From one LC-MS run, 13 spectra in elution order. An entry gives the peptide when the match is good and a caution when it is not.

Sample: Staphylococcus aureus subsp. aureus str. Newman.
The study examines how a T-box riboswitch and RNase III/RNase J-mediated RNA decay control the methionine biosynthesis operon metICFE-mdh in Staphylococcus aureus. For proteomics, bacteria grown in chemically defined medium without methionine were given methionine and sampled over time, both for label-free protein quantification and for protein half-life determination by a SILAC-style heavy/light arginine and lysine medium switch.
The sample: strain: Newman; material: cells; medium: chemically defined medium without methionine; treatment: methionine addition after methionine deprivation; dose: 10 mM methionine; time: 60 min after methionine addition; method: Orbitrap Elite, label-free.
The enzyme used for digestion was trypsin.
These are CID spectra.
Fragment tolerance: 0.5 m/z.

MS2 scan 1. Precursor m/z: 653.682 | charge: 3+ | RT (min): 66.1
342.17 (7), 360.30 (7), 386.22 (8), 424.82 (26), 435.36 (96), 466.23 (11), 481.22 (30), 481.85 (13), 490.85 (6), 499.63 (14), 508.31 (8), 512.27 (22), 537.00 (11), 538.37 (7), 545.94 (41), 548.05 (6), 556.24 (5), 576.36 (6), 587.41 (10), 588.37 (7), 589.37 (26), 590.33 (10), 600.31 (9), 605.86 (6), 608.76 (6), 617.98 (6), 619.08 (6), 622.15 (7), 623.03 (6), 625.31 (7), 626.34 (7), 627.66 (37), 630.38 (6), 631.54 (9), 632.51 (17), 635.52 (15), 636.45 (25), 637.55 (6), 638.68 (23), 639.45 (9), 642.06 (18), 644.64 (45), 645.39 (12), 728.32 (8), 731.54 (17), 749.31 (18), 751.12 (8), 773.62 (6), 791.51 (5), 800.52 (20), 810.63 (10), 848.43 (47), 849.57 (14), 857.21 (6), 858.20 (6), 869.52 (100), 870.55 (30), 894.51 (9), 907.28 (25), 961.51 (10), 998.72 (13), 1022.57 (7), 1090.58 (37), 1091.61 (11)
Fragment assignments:
  360.30 y3 +NVK
  587.41 y5 +QV
  869.52 y8 +PGQ
  435.36 y8^2
  556.24 y10^2 +LE
  605.86 y11^2 +V
  466.23 b4
  749.31 b7 +PGE
  848.43 b8 +V
  424.82 b8^2
  961.51 b9 +L
  481.22 b9^2
  1090.58 b10 +E
  545.94 b10^2
  751.12 b14^2
  800.52 b15^2 +V
  907.28 b17^2 +NV
  342.17 y3-H2O
  490.85 y9-H2O^2
  537.00 b10-H2O^2
  791.51 b15-H2O^2
  849.57 b8 isotope
  870.55 y8 isotope
  1091.61 b10 isotope
Match: [+57.0215]-HIGTPGEVLEPGQQVNVK, 0.50; H[+57.0215]IGTPGEVLEPGQQVNVK, 0.15; none of these, 0.35
The peaks do not settle the modification site.
Neutral mass: 1958.024 Da

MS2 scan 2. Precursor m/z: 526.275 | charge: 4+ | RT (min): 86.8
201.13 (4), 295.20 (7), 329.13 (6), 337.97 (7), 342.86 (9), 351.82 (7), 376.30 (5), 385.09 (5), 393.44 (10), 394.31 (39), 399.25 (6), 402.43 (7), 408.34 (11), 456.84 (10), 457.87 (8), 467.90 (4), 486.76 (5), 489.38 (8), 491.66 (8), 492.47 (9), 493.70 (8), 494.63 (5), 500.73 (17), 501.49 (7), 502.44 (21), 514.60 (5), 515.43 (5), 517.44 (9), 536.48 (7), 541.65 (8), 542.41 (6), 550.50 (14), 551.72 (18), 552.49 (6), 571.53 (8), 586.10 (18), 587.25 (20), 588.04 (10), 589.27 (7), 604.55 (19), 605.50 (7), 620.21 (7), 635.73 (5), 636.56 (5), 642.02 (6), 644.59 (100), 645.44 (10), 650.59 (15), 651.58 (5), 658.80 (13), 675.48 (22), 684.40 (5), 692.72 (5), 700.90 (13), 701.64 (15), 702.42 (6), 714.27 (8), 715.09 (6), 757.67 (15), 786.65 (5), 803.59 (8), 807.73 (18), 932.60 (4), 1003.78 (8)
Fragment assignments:
  376.30 y3 +TKK
  489.38 y4 +L
  604.55 y5 +D
  675.48 y6 +A
  803.59 y7 +Q
  932.60 y8 +E
  1003.78 y9 +A
  502.44 y9^2
  551.72 y10^2 +V
  644.59 y12^2 +NA
  700.90 y13^2 +I
  757.67 y14^2 +L
  408.34 b7^2
  500.73 b9^2 +NA
  550.50 b10^2 +V
  586.10 b11^2 +A
  650.59 b12^2 +E
  807.73 b15^2 +QAD
  684.40 b6-H2O
  587.25 y11^2 or y5-NH3
  605.50 y5 isotope
Match: M[+15.9949]N[-17.0265]KTDLINAVAEQADLTKK, 0.85; none of these, 0.15
Monoisotopic mass: 2101.0725 Da
Explained intensity: 52%
Neutral mass: 2101.071 Da

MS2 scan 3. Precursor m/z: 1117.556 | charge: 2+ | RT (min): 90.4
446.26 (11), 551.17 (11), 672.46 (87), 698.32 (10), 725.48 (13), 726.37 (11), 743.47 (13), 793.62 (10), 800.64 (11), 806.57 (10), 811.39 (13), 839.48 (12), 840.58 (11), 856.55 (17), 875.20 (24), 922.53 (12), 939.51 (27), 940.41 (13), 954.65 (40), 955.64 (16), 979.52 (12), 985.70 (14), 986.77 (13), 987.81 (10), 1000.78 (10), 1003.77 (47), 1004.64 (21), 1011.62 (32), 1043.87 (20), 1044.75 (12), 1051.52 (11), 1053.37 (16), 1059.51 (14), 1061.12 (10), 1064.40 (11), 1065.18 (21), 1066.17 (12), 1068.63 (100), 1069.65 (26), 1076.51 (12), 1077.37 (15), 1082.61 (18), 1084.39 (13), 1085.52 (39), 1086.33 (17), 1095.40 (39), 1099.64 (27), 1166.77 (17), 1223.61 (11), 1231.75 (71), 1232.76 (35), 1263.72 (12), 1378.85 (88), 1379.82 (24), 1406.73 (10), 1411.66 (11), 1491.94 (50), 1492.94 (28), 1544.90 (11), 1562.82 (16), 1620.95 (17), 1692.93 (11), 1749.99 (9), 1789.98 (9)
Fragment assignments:
  446.26 y4
  672.46 y6 +PE
  800.64 y7 +K
  954.65 y9 +PG
  1011.62 y10 +G
  1068.63 y11 +G
  1231.75 y12 +Y
  1378.85 y13 +F
  1491.94 y14 +L
  1620.95 y15 +E
  875.20 y17^2 +GA
  939.51 y18^2 +E
  743.47 b7
  856.55 b8 +L
  1166.77 b10 +FY
  1223.61 b11 +G
  1562.82 b15
  725.48 b7-H2O
  1544.90 b15-H2O
  1406.73 a14
  955.64 y9 isotope
  1069.65 y11 isotope
  1232.76 y12 isotope
  1379.82 y13 isotope
  1492.94 y14 isotope
Match: [+57.0215]-GIEEGAELFYGGPGKPEGLEK, 0.30; GIE[+57.0215]EGAELFYGGPGKPEGLEK, 0.25; none of these, 0.45
The peaks do not settle the modification site.
Neutral mass: 2233.097 Da

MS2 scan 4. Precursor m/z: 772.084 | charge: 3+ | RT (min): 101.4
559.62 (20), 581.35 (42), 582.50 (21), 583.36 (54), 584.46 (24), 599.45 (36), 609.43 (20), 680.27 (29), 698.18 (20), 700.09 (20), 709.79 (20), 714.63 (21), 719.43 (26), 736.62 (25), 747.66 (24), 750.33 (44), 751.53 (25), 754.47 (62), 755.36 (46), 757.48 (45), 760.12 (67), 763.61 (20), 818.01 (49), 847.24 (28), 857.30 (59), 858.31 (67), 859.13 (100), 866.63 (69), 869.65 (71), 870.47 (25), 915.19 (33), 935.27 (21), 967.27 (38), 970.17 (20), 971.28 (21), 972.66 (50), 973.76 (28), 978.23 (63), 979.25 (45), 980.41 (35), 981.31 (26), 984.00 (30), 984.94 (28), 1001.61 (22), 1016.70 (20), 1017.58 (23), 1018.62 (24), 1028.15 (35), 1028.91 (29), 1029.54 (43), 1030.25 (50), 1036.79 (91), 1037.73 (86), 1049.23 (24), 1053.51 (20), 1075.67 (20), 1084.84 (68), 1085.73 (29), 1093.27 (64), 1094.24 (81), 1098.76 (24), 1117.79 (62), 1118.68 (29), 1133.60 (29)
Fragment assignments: none made
Match: unidentified
Neutral mass: 2313.230 Da

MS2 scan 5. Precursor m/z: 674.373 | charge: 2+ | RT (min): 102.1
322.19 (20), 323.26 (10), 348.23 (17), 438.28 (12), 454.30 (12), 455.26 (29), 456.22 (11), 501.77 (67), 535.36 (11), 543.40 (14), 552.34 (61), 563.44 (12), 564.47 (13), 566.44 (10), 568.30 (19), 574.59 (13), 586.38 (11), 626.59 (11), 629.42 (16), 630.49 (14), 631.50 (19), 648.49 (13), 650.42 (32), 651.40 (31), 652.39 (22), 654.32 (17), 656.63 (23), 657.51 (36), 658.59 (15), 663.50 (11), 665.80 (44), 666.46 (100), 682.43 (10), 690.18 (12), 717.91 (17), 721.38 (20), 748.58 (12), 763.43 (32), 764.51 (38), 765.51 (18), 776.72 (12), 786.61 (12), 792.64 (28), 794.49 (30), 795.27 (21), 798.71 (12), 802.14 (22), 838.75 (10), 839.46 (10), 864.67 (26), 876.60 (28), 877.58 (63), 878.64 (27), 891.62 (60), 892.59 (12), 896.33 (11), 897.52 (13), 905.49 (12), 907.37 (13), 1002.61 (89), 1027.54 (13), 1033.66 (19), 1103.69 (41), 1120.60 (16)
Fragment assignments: none made
Match: unknown
Neutral mass: 1346.731 Da

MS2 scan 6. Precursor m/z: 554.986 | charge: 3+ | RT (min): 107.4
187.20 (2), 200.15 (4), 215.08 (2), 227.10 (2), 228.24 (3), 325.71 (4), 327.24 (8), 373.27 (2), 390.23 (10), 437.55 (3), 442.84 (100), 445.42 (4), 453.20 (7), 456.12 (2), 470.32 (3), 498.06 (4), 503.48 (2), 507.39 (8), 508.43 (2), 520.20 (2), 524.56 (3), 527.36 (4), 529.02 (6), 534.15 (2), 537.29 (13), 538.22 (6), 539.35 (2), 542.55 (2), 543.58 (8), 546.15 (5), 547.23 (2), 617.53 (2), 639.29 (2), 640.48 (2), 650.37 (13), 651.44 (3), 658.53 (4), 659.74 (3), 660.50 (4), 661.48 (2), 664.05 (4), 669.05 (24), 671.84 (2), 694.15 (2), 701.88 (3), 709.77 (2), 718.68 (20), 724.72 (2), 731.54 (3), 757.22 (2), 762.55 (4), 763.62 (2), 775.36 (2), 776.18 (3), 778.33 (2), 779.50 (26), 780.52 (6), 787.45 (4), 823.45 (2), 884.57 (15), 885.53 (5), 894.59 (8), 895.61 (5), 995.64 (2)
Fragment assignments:
  445.42 y4
  658.53 y6 +VN
  787.45 y7 +E
  884.57 y8 +P
  442.84 y8^2
  507.39 y9^2 +E
  669.05 y12^2 +PII
  718.68 y13^2 +V
  228.24 b2 +[+57.0215]-GL
  327.24 b3 +V
  537.29 b5 +PI
  650.37 b6 +I
  779.50 b7 +E
  390.23 b7^2
  503.48 b9^2 +PE
  538.22 b5 isotope
  651.44 b6 isotope
  780.52 b7 isotope
  885.53 y8 isotope
Match: [+57.0215]-GLVPIIEPEVNINAK, 0.85; none of these, 0.15
Monoisotopic mass: 1661.9352 Da
Explained intensity: 67%
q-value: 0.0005
Neutral mass: 1661.936 Da

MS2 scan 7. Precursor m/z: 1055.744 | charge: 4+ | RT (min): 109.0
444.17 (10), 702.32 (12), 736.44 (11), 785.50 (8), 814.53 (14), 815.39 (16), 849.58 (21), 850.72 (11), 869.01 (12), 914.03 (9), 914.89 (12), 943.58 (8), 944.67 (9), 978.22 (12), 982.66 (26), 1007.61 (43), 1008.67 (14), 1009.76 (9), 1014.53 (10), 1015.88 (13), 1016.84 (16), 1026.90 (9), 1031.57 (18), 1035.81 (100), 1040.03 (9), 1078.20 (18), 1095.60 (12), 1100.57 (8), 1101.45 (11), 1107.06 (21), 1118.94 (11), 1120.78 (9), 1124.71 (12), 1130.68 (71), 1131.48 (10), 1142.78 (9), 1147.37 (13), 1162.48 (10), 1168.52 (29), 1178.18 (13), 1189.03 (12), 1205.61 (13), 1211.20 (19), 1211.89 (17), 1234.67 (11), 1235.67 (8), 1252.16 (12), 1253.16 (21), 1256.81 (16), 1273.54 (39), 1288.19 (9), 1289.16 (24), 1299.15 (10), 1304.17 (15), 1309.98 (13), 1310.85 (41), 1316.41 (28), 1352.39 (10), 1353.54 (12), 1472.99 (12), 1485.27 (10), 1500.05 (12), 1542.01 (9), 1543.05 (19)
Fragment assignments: none made
Match: no peptide assigned
Neutral mass: 4218.947 Da

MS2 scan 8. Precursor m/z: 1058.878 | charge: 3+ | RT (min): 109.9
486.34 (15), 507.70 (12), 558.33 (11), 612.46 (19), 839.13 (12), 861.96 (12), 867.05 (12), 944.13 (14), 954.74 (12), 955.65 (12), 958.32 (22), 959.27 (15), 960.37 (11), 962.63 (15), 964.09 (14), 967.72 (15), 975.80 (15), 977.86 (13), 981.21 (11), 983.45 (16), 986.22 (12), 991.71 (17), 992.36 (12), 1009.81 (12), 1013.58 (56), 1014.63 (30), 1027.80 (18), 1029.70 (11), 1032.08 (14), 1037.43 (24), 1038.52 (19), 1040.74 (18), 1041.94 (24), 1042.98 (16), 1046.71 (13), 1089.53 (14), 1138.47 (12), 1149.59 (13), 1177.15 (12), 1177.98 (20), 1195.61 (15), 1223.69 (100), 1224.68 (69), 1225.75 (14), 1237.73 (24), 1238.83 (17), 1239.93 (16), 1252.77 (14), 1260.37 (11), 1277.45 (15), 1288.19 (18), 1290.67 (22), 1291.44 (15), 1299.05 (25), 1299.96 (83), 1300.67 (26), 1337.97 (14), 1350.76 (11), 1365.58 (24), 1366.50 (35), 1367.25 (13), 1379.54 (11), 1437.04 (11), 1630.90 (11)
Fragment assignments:
  1013.58 y9
  1223.69 y11 +PL
  612.46 y11^2
  1149.59 y20^2
  1299.96 y23^2 +PM[+15.9949]G
  992.36 y27^3
  1365.58 b13
  1014.63 y9 isotope
  1224.68 y11 isotope
Match: SLTGGC[+57.0215]PM[+15.9949]GP[+15.9949]YIVTKDELPLPENVNIVTK, 0.35; none of these, 0.65
Neutral mass: 3173.612 Da

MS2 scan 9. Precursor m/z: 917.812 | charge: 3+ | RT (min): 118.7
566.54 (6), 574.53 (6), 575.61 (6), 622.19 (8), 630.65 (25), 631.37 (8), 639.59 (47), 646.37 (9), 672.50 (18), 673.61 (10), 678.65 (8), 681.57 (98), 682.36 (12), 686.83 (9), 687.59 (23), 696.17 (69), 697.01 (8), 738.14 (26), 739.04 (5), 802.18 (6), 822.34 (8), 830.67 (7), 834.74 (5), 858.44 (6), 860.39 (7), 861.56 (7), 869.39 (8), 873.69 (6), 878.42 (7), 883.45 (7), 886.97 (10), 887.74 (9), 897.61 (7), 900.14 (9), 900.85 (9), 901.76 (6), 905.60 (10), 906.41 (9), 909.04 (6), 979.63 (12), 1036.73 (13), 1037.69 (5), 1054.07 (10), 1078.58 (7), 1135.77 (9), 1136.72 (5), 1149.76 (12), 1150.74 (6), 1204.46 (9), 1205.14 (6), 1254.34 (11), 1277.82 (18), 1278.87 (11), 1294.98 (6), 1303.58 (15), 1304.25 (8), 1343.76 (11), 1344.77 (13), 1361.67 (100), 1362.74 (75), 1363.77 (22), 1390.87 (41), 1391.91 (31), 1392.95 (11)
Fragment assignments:
  646.37 y6
  979.63 y8 +DW[+31.9898]
  1078.58 y9 +V
  1361.67 y12 +PEG
  681.57 y12^2
  738.14 y13^2 +I
  802.18 y14^2 +Q
  858.44 y15^2 +L
  1036.73 b10
  1149.76 b11 +L
  1277.82 b12 +Q
  639.59 b12^2
  1390.87 b13 +I
  696.17 b13^2
  886.97 b17^2
  1204.46 b22^2
  1303.58 b24^2 +VV
  672.50 y12-H2O^2
  905.60 b9-H2O
  630.65 b12-H2O^2
  1037.69 b10 isotope
  1150.74 b11 isotope
  1278.87 b12 isotope
  1362.74 y12 isotope
  1391.91 b13 isotope
Match: TNVIHSGLTLLQIPEGVDW[+31.9898]DGEVVK, 0.35; none of these, 0.65
Neutral mass: 2750.414 Da

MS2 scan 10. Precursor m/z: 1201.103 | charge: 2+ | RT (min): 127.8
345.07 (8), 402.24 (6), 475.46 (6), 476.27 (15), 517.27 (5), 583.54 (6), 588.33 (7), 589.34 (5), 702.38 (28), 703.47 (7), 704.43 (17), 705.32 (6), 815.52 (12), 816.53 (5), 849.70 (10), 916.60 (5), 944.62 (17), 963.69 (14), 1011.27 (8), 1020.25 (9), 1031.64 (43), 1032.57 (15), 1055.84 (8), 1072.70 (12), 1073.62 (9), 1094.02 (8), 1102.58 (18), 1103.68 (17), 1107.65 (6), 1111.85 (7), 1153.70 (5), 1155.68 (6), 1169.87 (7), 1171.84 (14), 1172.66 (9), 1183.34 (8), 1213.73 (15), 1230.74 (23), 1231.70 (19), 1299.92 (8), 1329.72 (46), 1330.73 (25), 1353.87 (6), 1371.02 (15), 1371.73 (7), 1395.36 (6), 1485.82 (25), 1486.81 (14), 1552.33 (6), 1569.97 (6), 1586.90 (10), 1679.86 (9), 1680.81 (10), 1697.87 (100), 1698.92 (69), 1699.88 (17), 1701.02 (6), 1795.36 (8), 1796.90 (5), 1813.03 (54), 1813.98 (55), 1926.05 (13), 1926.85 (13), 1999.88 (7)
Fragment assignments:
  402.24 y4
  517.27 y5 +D
  588.33 y6 +A
  702.38 y7 +N
  815.52 y8 +I
  944.62 y9 +E
  1031.64 y10 +S
  1102.58 y11 +A
  1230.74 y12 +Q
  1329.72 y13 +V
  1485.82 y15 +GV
  1697.87 y17 +PD
  849.70 y17^2
  1813.03 y18 +D
  1926.05 y19 +I
  963.69 y19^2
  1020.25 y20^2 +I
  1094.02 y21^2 +F
  476.27 b4
  704.43 b6 +ID
  916.60 b8 +PD
  1072.70 b10 +GV
  1171.84 b11 +V
  1299.92 b12 +Q
  1586.90 b15 +ASE
  1999.88 b19
  1213.73 y12-NH3
  1679.86 y17-H2O
  1011.27 y20-H2O^2
  1153.70 b11-H2O
  1353.87 b13-NH3
  1796.90 b17-NH3
  703.47 y7 isotope
  705.32 b6 isotope
  816.53 y8 isotope
  1032.57 y10 isotope
  1073.62 b10 isotope
  1172.66 b11 isotope
  1231.70 y12 isotope
  1330.73 y13 isotope
  1486.81 y15 isotope
  1680.81 y17-H2O isotope
  1698.92 y17 isotope
Match: [+57.0215]-GTFIIDPDGVVQASEINADGIGR, 0.65; none of these, 0.35
Neutral mass: 2400.191 Da

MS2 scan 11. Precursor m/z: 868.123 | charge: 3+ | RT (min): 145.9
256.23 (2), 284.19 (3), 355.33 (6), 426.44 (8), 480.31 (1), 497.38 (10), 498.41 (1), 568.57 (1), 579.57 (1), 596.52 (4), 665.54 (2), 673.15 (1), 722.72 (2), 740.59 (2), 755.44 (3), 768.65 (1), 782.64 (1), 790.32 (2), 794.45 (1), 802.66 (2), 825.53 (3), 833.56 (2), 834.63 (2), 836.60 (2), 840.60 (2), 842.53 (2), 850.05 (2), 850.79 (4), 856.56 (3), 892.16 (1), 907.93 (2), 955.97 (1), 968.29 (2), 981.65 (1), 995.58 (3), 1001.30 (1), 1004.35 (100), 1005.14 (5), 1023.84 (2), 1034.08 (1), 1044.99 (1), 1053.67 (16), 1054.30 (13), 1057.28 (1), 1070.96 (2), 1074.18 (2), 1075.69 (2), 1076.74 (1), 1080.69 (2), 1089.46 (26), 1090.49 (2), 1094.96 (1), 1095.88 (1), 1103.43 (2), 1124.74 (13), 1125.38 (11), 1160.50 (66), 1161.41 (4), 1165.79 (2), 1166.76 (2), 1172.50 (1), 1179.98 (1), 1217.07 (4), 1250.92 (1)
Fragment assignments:
  842.53 y14^2
  1004.35 y17^2 +PLL
  1053.67 y18^2 +V
  1089.46 y19^2 +A
  1124.74 y20^2 +A
  1160.50 y21^2 +A
  1217.07 y22^2 +L
  284.19 b2 +[+57.0215]-IL
  355.33 b3 +A
  426.44 b4 +A
  497.38 b5 +A
  833.56 y14-H2O^2
  256.23 a2
  665.54 a7
  498.41 b5 isotope
Match: [+57.0215]-ILAAAVPLLDDFDIELTEAHHNK, 0.35; none of these, 0.65
Neutral mass: 2601.347 Da

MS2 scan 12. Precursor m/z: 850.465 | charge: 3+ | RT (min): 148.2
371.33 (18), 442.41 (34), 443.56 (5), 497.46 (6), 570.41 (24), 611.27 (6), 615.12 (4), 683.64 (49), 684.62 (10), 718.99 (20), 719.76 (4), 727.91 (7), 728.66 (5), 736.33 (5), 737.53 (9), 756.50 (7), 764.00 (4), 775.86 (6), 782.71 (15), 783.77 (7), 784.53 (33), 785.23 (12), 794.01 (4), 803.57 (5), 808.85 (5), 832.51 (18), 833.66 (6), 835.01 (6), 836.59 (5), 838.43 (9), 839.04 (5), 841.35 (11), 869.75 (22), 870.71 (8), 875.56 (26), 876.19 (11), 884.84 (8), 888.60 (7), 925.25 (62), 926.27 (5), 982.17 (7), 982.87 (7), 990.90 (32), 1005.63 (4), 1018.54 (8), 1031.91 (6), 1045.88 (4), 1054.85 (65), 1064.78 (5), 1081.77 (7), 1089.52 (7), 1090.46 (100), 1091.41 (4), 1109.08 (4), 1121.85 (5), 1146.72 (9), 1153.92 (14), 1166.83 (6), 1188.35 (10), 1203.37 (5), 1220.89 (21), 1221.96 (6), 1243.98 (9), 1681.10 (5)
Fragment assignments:
  371.33 y3 +PVR
  442.41 y4 +A
  570.41 y5 +Q
  683.64 y6 +L
  782.71 y7 +V
  869.75 y8 +S
  982.87 y9 +L
  1018.54 y19^2
  1146.72 y22^2 +GSL
  836.59 b8
  1121.85 b11 +DGL
  1220.89 b12 +V
  611.27 b12^2
  784.53 b15^2 +SM[+15.9949]L
  1681.10 b16 +L
  841.35 b16^2
  884.84 b17^2 +S
  990.90 b19^2 +VL
  1054.85 b20^2 +Q
  1090.46 b21^2 +A
  1188.35 b23^2 +PV
  497.46 b5-H2O
  718.99 b14-H2O^2
  875.56 b17-H2O^2
  925.25 b18-H2O^2
  1045.88 b20-H2O^2
  443.56 y4 isotope
  684.62 y6 isotope
  783.77 y7 isotope
  870.71 y8 isotope
  1221.96 b12 isotope
Match: [+57.0215]-TVGSLPSHDGLVSM[+15.9949]LLSVLQAPVR, 0.60; none of these, 0.40
Neutral mass: 2548.373 Da

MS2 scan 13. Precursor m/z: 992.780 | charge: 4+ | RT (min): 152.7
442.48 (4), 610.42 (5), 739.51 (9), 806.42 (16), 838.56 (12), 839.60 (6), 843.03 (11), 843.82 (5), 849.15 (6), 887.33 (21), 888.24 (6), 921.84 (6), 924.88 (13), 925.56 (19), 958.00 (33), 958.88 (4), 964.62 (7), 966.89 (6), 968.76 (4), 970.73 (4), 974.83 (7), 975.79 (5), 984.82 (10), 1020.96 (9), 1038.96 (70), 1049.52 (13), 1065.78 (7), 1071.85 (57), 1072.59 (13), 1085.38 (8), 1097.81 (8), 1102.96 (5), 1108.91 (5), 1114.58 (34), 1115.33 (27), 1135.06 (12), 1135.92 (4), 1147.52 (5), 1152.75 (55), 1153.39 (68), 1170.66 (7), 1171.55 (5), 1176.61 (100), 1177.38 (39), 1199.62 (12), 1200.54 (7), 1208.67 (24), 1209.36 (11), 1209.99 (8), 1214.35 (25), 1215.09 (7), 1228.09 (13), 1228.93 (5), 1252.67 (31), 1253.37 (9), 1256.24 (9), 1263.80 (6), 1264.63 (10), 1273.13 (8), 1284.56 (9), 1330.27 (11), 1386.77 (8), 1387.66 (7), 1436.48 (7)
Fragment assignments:
  984.82 y8
  1097.81 y9 +L
  1102.96 y18^2
  806.42 y20^3 +PN[+0.9840]
  1273.13 y21^2 +Q
  1330.27 y22^2 +D
  1386.77 y23^2 +I
  924.88 y23^3
  958.00 y24^3 +V
  1038.96 y26^3 +LE
  1071.85 y27^3 +V
  1114.58 y28^3 +E
  1152.75 y29^3 +N
  1176.61 y30^3 +A
  1214.35 y31^3 +L
  1252.67 y32^3 +D
  1199.62 y20-H2O^2
  1263.80 y21-H2O^2
  610.42 b7-NH3
  887.33 y7 or y22^3
  1208.67 y20^2 or y10-H2O
Match: GGVDLANEVLEVIDQPN[+0.9840]SFKPLYELELPLEQKIEK, 0.35; GGVDLANEVLEVIDQPNSFKPLYELELPLEQ[+0.9840]KIEK, 0.25; GGVDLANEVLEVIDQPNSFKPLYELELPLEQKIEK isolated at M+1, 0.05; none of these, 0.35
Neutral mass: 3967.091 Da